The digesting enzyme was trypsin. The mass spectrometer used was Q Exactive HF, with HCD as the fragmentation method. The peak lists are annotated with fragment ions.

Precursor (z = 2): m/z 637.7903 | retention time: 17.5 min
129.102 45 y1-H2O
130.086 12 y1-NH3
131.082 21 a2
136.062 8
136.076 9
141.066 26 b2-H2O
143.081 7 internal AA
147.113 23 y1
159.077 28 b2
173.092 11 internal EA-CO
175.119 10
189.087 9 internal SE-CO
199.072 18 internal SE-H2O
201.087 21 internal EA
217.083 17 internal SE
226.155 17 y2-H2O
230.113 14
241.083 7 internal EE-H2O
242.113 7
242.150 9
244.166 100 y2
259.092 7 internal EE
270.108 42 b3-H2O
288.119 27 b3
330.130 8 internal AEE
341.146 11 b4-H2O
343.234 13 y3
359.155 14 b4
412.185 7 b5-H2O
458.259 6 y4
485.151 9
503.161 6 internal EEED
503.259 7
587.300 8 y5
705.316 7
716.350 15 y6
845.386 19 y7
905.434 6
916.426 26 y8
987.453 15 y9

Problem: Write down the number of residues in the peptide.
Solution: It contains 12 residues.

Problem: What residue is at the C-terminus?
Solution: Lysine, written K.

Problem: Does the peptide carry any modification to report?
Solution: No modifications to list.

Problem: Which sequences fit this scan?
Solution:
* ASEAAEEEDVPK, secure, 99%